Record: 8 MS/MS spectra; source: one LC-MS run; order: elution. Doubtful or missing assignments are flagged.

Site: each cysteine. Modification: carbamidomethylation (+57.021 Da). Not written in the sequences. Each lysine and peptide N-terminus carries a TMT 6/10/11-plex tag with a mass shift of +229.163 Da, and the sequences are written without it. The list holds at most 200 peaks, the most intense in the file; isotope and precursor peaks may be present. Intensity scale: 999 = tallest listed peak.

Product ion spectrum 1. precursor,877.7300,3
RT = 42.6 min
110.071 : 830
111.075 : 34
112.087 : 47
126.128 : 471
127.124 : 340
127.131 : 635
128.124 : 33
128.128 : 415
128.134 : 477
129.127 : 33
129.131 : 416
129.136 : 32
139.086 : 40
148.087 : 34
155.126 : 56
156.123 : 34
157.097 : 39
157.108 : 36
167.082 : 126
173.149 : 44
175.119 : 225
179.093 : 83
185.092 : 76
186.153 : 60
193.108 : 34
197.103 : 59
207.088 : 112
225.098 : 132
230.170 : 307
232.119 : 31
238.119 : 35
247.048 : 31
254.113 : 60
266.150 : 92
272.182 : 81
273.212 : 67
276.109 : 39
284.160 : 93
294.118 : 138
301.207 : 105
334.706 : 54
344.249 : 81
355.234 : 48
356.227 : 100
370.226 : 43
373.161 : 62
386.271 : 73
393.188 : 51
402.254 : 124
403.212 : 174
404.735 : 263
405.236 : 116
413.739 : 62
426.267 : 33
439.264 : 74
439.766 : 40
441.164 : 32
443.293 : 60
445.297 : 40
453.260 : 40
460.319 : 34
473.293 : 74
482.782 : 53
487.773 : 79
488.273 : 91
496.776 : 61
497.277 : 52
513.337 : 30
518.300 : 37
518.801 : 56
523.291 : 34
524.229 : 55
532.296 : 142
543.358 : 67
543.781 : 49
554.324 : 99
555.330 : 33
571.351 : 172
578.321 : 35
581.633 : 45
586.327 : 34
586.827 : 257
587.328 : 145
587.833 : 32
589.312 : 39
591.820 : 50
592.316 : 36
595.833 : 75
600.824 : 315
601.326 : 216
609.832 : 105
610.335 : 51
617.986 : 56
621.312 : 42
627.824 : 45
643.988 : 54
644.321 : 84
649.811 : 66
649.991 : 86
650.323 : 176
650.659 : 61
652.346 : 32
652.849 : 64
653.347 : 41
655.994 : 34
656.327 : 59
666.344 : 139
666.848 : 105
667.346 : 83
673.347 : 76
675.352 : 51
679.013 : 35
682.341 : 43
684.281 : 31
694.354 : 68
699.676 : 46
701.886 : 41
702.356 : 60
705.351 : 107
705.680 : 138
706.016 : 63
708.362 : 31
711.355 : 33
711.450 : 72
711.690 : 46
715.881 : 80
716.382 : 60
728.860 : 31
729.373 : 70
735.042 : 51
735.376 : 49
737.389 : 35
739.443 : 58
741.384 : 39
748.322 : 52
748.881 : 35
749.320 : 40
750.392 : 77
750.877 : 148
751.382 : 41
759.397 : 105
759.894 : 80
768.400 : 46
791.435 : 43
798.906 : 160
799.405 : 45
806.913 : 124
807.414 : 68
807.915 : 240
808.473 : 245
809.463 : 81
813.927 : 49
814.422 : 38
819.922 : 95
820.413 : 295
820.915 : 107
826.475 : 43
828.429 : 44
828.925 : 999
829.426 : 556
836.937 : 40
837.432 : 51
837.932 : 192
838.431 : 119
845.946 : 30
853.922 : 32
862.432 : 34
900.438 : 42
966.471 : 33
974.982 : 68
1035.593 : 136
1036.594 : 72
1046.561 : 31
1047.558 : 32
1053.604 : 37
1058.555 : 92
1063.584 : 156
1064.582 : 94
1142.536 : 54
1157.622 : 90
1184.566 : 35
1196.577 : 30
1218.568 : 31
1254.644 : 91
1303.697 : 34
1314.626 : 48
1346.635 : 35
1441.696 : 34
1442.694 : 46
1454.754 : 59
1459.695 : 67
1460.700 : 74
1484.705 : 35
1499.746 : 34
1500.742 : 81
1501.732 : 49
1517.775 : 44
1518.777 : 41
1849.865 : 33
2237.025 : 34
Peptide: RGQPAS(ph)PSAHMVSHSHS(ph)PSVVS (85%); else RGQPAS(ph)PSAHMVSHS(ph)HSPSVVS (10%)
These differ only in where the modification sits.
Annotation, taking the likeliest candidate: 110.071 imm H, 111.075 imm H iso1, 112.087 imm R-17, 126.128 reporter, 127.124 reporter, 127.131 reporter, 128.124 reporter, 128.128 reporter, 128.134 reporter, 129.127 reporter, 129.131 reporter, 129.136 reporter, 230.170 cleaved tag, 266.150 PSV-18 internal, 284.160 PSV internal, 334.706 b4^2, 370.226 b5^2, 386.271 b1, 393.188 PSAH internal, 404.735 b6-98^2, 405.236 b6-98^2 iso1, 426.267 b2-17, 443.293 b2, 453.260 b7-98^2, 488.273 y5, 496.776 b8-98^2, 497.277 b8-98^2 iso1, 524.229 PSAHM internal, 532.296 b9-98^2, 543.358 a3, 554.324 b3-17, 555.330 b3-17 iso1, 571.351 b3, 600.824 b10-98^2, 601.326 b10-98^2 iso1, 649.811 b10^2, 666.344 b11-98^2, 666.848 b11-98^2 iso1, 667.346 b11-98^2 iso2, 694.354 y7-98, 711.450 a5, 715.881 b12-98^2, 716.382 b12-98^2 iso1, 739.443 b5, 759.397 b13-98^2, 759.894 b13-98^2 iso1, 1063.584 b9-98, 1064.582 b9-98 iso1, 1517.775 b13-98, 1518.777 b13-98 iso1

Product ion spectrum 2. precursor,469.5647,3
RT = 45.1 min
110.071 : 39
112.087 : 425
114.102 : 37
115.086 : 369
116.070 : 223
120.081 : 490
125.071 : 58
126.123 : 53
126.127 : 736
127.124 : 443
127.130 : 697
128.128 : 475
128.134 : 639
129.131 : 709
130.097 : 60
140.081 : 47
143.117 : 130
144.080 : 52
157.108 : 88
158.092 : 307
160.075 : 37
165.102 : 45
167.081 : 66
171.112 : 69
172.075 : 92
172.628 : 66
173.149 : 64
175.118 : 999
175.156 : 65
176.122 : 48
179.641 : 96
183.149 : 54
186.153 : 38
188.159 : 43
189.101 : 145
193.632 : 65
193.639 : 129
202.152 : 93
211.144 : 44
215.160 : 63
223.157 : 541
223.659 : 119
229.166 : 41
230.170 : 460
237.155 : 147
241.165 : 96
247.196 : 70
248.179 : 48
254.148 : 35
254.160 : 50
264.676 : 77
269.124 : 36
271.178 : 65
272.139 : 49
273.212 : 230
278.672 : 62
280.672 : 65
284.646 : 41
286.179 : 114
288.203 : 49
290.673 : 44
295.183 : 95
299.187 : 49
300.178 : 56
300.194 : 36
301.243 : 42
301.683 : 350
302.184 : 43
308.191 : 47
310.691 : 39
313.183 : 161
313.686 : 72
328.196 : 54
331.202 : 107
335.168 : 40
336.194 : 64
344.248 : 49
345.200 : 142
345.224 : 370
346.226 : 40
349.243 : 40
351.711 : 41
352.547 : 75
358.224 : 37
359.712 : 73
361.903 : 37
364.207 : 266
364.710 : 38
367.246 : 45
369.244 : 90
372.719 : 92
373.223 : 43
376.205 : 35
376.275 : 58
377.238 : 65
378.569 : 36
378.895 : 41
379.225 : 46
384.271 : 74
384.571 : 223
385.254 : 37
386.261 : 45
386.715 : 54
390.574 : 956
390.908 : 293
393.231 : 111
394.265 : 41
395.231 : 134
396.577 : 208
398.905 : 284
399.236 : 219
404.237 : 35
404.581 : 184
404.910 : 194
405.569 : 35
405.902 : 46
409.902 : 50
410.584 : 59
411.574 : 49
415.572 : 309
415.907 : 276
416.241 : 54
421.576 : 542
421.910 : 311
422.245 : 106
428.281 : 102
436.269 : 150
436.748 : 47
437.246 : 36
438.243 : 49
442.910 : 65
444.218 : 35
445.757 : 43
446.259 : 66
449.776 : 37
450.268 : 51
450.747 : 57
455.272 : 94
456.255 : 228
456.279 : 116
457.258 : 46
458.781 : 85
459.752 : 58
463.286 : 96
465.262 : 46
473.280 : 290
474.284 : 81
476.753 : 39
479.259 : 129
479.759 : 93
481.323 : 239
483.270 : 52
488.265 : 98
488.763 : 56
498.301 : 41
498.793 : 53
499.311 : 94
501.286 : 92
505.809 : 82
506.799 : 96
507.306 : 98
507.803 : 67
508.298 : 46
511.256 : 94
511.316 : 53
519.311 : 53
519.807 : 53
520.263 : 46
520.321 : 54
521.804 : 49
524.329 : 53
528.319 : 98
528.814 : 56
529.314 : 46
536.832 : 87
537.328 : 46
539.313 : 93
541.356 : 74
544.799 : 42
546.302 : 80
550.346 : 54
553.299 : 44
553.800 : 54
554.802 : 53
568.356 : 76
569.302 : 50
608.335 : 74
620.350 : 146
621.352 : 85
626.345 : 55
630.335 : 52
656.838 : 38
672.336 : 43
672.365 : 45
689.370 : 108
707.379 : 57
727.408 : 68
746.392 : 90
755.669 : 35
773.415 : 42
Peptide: RSM(ox)S(ph)FQGIR (90%); else RS(ph)M(ox)SFQGIR (5%)
These differ only in where the modification sits.
Annotation, taking the likeliest candidate: 112.087 imm R-17, 120.081 imm F, 126.123 reporter, 126.127 reporter, 127.124 reporter, 127.130 reporter, 128.128 reporter, 128.134 reporter, 129.131 reporter, 157.108 y1-18, 158.092 y1-17, 175.118 y1, 176.122 y1 iso1, 193.639 b1^2, 230.170 cleaved tag, 237.155 b2^2, 271.178 y2-17, 288.203 y2, 328.196 y3-17, 345.224 y3, 346.226 y3 iso1, 455.272 y4-18, 456.255 y4-17, 456.279 b2-17, 457.258 y4-17 iso1, 473.280 y4, 474.284 y4 iso1, 511.256 b7-98^2, 620.350 y5, 621.352 y5 iso1

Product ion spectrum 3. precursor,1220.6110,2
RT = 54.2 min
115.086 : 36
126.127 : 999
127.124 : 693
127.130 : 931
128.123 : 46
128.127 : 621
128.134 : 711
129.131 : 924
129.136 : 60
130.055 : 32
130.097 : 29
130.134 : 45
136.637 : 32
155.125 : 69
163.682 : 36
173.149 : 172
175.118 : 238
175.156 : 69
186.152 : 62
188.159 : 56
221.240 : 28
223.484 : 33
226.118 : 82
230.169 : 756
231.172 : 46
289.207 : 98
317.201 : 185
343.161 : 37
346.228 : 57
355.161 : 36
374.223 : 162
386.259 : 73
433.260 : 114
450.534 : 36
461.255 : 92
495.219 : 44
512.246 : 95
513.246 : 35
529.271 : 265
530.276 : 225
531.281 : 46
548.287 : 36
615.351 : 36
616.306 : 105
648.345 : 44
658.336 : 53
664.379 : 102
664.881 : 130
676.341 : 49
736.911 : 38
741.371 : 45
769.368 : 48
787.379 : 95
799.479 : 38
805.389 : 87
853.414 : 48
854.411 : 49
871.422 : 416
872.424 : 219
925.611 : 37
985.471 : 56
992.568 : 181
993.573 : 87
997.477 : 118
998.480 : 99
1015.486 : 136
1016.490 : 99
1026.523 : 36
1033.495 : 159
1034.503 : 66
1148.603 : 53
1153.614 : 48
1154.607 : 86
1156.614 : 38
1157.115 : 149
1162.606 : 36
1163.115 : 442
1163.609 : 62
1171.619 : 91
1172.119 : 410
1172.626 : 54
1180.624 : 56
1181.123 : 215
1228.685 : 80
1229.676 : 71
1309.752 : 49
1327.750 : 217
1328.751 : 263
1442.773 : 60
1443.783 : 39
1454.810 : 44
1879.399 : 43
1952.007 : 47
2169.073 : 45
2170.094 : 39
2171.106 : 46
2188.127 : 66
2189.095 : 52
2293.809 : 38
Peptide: SGSS(ph)QELDVKPSASPQER (95%)
Annotation: 126.127 reporter, 127.124 reporter, 127.130 reporter, 128.123 reporter, 128.127 reporter, 128.134 reporter, 129.131 reporter, 129.136 reporter, 130.134 reporter, 175.118 y1, 230.169 cleaved tag, 231.172 cleaved tag iso1, 289.207 a1, 317.201 b1, 343.161 PSAS internal, 346.228 a2, 355.161 PQE internal, 374.223 b2, 433.260 a3, 461.255 b3, 512.246 y4-17, 513.246 y4-17 iso1, 529.271 y4, 616.306 y5, 658.336 b5-98, 664.379 y10^2, 664.881 y10^2 iso1, 787.379 b6-98, 853.414 y8-18, 854.411 y8-18 iso1, 871.422 y8, 872.424 y8 iso1, 1015.486 b8-98, 1016.490 b8-98 iso1, 1171.619 precursor-98^2, 1228.685 y9, 1327.750 y10, 1328.751 y10 iso1, 1442.773 y11, 1443.783 y11 iso1

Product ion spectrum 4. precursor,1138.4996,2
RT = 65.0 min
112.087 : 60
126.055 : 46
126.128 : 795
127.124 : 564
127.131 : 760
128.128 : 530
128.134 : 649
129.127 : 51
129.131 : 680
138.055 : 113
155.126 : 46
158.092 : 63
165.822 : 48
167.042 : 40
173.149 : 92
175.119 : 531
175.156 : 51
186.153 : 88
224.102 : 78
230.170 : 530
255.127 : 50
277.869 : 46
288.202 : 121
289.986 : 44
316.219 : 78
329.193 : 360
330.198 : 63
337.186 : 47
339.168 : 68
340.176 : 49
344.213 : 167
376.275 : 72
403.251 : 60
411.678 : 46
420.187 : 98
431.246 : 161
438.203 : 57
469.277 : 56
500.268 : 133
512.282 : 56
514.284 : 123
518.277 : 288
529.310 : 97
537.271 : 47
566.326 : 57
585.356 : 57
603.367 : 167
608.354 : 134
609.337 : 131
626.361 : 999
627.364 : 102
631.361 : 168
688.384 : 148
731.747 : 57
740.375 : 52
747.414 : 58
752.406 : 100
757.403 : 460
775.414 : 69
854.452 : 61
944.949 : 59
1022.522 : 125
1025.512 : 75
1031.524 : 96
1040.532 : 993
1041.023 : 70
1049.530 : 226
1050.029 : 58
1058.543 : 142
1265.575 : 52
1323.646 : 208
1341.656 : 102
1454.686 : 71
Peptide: NSSLGS(ph)PSNLCGS(ph)PPGSIR (90%); else NSSLGSPS(ph)NLCGS(ph)PPGSIR (10%)
These differ only in where the modification sits.
Annotation, taking the likeliest candidate: 112.087 imm R-17, 126.128 reporter, 127.124 reporter, 127.131 reporter, 128.128 reporter, 128.134 reporter, 129.127 reporter, 129.131 reporter, 158.092 y1-17, 175.119 y1, 230.170 cleaved tag, 288.202 y2, 316.219 a1, 339.168 PPGS internal, 344.213 b1, 403.251 a2, 431.246 b2, 500.268 b3-18, 512.282 y5-17, 518.277 b3, 529.310 y5, 603.367 a4, 608.354 y6-18, 609.337 y6-17, 626.361 y6, 627.364 y6 iso1, 631.361 b4, 688.384 b5, 752.406 y8-98, 757.403 b6-98, 854.452 b7-98, 1025.512 y10-98, 1323.646 y13-98

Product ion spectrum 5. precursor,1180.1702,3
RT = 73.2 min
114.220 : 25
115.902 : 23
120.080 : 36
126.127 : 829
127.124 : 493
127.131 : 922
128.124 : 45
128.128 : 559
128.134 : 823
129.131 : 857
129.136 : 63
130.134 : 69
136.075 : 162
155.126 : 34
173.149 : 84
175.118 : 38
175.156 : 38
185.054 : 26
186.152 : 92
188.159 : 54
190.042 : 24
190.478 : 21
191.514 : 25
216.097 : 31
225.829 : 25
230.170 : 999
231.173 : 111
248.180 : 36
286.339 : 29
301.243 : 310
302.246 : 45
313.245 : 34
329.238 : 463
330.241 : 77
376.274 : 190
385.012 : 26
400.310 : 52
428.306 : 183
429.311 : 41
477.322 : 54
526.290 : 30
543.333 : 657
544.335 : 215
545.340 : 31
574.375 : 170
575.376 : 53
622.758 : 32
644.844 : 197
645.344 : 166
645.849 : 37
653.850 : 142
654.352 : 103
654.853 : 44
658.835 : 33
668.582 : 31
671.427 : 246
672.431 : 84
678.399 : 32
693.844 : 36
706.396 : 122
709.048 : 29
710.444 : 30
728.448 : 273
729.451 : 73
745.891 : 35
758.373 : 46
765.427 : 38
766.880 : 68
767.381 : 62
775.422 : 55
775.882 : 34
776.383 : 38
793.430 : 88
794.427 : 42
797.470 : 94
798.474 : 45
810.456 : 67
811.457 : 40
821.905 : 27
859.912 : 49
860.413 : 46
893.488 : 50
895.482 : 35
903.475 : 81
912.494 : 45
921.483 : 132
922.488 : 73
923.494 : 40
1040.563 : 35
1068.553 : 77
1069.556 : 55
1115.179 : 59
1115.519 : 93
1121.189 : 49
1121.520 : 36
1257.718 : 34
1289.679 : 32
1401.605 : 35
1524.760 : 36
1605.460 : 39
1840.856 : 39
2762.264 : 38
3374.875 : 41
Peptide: VVDYSQFQES(ph)DDADEDYGRDS(ph)GPPTK (99%)
Annotation: 120.080 imm F, 126.127 reporter, 127.124 reporter, 127.131 reporter, 128.124 reporter, 128.128 reporter, 128.134 reporter, 129.131 reporter, 129.136 reporter, 130.134 reporter, 136.075 imm Y, 216.097 SQ internal, 230.170 cleaved tag, 231.173 cleaved tag iso1, 301.243 a1, 302.246 a1 iso1, 329.238 b1, 330.241 b1 iso1, 376.274 y1, 400.310 a2, 428.306 b2, 429.311 b2 iso1, 477.322 y2, 543.333 b3, 544.335 b3 iso1, 545.340 b3 iso2, 574.375 y3, 575.376 y3 iso1, 644.844 y10-98^2, 645.344 y10-98^2 iso1, 645.849 y10-98^2 iso2, 671.427 y4, 672.431 y4 iso1, 678.399 a4, 706.396 b4, 710.444 y5-18, 728.448 y5, 729.451 y5 iso1, 765.427 a5, 766.880 y12-98^2, 767.381 y12-98^2 iso1, 775.422 b5-18, 793.430 b5, 794.427 b5 iso1, 797.470 y6-98, 798.474 y6-98 iso1, 859.912 y14-98^2, 860.413 y14-98^2 iso1, 893.488 a6, 903.475 b6-18, 912.494 y7-98, 921.483 b6, 922.488 b6 iso1, 923.494 b6 iso2, 1040.563 a7, 1068.553 b7, 1069.556 b7 iso1

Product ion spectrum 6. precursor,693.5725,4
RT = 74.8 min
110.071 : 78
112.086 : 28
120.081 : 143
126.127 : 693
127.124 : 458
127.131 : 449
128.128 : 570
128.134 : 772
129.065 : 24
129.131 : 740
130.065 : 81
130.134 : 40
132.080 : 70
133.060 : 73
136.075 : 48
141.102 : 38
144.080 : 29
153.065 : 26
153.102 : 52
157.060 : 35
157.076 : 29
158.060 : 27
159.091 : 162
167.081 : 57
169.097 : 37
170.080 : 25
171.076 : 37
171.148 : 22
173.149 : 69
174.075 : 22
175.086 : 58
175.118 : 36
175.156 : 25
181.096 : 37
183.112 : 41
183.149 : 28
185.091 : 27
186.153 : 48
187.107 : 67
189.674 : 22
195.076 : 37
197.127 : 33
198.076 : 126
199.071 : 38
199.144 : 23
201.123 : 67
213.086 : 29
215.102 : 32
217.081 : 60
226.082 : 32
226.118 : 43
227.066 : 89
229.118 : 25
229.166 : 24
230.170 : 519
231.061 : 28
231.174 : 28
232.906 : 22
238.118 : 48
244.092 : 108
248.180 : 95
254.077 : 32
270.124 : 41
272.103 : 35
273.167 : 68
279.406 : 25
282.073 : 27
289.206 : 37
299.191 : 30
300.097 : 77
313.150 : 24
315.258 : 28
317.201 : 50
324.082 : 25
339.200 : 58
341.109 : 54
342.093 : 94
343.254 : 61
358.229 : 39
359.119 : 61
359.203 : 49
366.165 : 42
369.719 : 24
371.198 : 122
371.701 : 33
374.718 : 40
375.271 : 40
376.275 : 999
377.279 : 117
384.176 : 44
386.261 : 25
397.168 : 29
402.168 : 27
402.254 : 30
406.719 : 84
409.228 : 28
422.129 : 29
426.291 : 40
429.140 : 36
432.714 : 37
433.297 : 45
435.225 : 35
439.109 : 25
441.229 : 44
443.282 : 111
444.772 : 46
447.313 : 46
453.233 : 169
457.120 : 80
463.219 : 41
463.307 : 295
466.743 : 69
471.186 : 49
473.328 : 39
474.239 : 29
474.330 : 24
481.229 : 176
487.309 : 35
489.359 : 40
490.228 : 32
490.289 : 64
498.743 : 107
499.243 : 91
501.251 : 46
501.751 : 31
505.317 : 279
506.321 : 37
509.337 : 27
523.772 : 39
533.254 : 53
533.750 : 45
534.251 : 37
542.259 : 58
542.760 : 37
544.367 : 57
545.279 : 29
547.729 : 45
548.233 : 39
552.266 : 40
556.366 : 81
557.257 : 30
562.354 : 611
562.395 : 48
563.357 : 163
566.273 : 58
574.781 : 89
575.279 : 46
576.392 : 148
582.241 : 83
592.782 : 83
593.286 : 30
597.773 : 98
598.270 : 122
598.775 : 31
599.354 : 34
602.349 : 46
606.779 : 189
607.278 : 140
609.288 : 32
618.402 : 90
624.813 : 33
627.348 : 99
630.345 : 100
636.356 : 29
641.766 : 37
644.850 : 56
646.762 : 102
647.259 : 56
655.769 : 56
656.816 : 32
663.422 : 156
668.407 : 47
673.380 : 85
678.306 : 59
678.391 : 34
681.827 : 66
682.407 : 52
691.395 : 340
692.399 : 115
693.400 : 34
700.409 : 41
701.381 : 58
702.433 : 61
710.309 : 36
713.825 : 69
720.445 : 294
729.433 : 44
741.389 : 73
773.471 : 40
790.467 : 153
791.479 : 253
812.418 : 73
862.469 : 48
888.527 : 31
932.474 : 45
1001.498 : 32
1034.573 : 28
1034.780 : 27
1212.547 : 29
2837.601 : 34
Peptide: LM(ox)HNAS(ph)DSEVDQDDVVEWK (98%)
Annotation: 110.071 imm H, 126.127 reporter, 127.124 reporter, 127.131 reporter, 128.128 reporter, 128.134 reporter, 129.131 reporter, 130.134 reporter, 159.091 imm W, 230.170 cleaved tag, 231.174 cleaved tag iso1, 273.167 y2-17^2, 315.258 a1, 343.254 b1, 359.119 DQD internal, 371.198 b4^2, 371.701 b4^2 iso1, 376.275 y1, 377.279 y1 iso1, 406.719 b5^2, 426.291 b2-64, 441.229 b6-98^2, 490.289 b2, 498.743 b7-98^2, 499.243 b7-98^2 iso1, 542.259 b8-98^2, 542.760 b8-98^2 iso1, 547.729 b7^2, 548.233 b7^2 iso1, 562.354 y2, 563.357 y2 iso1, 582.241 b8-18^2, 599.354 a3, 606.779 b9-98^2, 607.278 b9-98^2 iso1, 627.348 b3, 646.762 b9-18^2, 647.259 b9-18^2 iso1, 655.769 b9^2, 673.380 y3-18, 691.395 y3, 692.399 y3 iso1, 693.400 y3 iso2, 713.825 b11-98^2, 741.389 b4, 790.467 y4, 812.418 b5, 1212.547 b9-98

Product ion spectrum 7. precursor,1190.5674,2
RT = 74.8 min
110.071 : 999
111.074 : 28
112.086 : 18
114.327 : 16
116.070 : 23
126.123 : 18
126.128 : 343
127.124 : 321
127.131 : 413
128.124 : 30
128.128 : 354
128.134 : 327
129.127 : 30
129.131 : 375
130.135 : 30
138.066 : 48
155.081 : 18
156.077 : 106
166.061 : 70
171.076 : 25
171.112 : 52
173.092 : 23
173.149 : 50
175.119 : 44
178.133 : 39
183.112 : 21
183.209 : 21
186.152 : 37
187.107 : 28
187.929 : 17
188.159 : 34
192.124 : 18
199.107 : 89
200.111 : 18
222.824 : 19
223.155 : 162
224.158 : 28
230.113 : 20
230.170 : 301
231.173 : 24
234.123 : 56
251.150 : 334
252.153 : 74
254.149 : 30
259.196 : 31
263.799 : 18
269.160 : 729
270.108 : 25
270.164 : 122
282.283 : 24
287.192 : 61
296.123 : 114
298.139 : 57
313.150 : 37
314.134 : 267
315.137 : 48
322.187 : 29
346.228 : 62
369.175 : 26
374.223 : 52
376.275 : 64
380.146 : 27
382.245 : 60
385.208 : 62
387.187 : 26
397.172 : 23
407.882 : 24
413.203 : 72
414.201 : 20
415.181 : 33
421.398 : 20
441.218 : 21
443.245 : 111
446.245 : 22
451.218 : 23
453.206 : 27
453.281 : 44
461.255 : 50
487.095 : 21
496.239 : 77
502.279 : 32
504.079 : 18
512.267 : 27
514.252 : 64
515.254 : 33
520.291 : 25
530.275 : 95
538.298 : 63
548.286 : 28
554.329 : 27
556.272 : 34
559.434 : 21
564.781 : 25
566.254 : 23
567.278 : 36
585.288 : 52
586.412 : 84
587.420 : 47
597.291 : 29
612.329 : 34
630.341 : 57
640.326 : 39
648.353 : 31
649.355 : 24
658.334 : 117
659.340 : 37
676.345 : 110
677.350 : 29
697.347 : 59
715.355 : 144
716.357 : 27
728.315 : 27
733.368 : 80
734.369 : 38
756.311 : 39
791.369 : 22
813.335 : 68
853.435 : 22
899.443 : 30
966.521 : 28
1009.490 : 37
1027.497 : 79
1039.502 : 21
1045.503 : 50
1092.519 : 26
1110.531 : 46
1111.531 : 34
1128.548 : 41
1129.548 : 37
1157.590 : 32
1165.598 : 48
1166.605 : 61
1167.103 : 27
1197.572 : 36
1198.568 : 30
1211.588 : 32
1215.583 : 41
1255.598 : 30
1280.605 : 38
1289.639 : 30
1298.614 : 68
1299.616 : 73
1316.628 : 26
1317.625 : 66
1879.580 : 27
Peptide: GSSSQGPSQT(ph)STPTDVTAIHL (30%); else GSSSQGPS(ph)QTSTPTDVTAIHL (30%); else GSSSQGPSQTS(ph)TPTDVTAIHL (15%); else GSSSQGPSQTST(ph)PTDVTAIHL (15%)
These differ only in where the modification sits.
Annotation, taking the likeliest candidate: 110.071 imm H, 111.074 imm H iso1, 126.123 reporter, 126.128 reporter, 127.124 reporter, 127.131 reporter, 128.124 reporter, 128.128 reporter, 128.134 reporter, 129.127 reporter, 129.131 reporter, 130.135 reporter, 155.081 GP internal, 171.112 TP-28 internal, 173.092 TA internal, 199.107 TP internal, 200.111 TP internal iso1, 230.170 cleaved tag, 231.173 cleaved tag iso1, 251.150 y2-18, 252.153 y2-18 iso1, 259.196 a1, 269.160 y2, 270.164 y2 iso1, 287.192 b1, 296.123 PTD-18 internal, 313.150 PSQ internal, 314.134 PTD internal, 315.137 PTD internal iso1, 322.187 AIH internal, 346.228 a2, 374.223 b2, 382.245 y3, 387.187 STPT internal, 413.203 PTDV internal, 415.181 TPTD internal, 443.245 b3-18, 453.281 y4, 461.255 b3, 514.252 PTDVT internal, 515.254 PTDVT internal iso1, 520.291 a4, 530.275 b4-18, 548.286 b4, 554.329 y5, 585.288 PTDVTA internal, 648.353 a5, 649.355 a5 iso1, 658.334 b5-18, 659.340 b5-18 iso1, 676.345 b5, 677.350 b5 iso1, 715.355 b6-18, 716.357 b6-18 iso1, 733.368 b6, 734.369 b6 iso1, 899.443 b8-18, 966.521 y9, 1027.497 b9-18, 1045.503 b9, 1128.548 b10-98, 1129.548 b10-98 iso1, 1215.583 b11-98, 1316.628 b12-98

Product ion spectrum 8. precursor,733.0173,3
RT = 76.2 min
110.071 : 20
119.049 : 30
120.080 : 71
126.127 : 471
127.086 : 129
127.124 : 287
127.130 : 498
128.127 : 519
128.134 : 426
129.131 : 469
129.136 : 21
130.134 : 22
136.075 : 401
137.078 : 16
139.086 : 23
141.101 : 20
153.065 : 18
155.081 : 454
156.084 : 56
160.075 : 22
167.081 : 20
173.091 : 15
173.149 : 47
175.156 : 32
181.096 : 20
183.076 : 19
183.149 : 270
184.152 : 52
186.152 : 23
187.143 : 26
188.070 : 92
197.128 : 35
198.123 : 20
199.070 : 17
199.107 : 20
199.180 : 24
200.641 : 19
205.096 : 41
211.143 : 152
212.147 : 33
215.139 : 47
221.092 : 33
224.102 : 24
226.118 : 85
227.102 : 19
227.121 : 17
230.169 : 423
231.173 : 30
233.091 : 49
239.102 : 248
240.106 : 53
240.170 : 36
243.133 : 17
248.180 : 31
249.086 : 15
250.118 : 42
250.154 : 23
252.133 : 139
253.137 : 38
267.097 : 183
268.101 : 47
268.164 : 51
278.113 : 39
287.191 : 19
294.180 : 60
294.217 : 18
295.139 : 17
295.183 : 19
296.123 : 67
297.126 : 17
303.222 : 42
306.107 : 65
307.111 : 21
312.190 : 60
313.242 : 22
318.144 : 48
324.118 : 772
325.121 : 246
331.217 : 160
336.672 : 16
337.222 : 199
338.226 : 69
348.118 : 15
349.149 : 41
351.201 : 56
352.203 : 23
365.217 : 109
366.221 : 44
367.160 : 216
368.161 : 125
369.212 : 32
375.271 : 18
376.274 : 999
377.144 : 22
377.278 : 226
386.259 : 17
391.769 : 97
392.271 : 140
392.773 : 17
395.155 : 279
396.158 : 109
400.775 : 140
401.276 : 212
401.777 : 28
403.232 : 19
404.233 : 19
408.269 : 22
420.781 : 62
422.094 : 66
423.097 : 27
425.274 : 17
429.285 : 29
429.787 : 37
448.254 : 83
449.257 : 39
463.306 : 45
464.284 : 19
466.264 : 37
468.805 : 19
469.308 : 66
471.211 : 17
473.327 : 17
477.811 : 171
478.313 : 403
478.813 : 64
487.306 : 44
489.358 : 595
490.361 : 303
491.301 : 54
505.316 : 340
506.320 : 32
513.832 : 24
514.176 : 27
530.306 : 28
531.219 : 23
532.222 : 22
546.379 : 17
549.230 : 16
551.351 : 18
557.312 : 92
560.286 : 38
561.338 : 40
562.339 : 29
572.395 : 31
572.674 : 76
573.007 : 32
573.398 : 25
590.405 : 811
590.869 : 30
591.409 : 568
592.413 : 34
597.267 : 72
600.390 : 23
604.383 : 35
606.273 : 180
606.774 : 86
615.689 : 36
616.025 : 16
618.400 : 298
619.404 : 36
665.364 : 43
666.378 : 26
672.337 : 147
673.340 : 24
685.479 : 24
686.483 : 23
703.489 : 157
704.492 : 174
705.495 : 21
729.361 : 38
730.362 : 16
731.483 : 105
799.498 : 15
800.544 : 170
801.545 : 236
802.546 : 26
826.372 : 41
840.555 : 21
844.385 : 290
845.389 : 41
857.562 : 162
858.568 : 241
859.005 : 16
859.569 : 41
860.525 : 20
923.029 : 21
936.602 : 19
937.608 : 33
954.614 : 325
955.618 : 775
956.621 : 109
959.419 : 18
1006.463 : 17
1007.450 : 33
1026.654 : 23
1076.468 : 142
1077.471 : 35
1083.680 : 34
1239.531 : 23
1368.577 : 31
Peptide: TPEDGDYS(ph)YEIIEK (98%)
Annotation: 126.127 reporter, 127.124 reporter, 127.130 reporter, 128.127 reporter, 128.134 reporter, 129.131 reporter, 129.136 reporter, 130.134 reporter, 136.075 imm Y, 137.078 imm Y iso1, 230.169 cleaved tag, 231.173 cleaved tag iso1, 303.222 a1, 331.217 b1, 376.274 y1, 377.278 y1 iso1, 487.306 y2-18, 505.316 y2, 506.320 y2 iso1, 514.176 PEDGD internal, 557.312 b3, 600.390 y3-18, 618.400 y3, 619.404 y3 iso1, 672.337 b4, 673.340 b4 iso1, 729.361 b5, 730.362 b5 iso1, 826.372 b6-18, 844.385 b6, 845.389 b6 iso1, 860.525 y5, 1007.450 b7, 1076.468 b8-98, 1077.471 b8-98 iso1, 1239.531 b9-98, 1368.577 b10-98

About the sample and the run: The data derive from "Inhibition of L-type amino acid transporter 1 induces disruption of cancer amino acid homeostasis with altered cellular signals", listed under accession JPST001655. Biological source: Homo sapiens. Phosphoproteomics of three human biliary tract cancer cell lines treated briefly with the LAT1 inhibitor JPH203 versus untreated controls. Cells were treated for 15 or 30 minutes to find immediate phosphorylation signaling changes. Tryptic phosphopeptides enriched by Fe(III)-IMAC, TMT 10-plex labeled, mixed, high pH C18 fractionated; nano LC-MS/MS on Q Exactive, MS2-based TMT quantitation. Proteins were proteolysed with trypsin. Mass spectrometer: Q Exactive.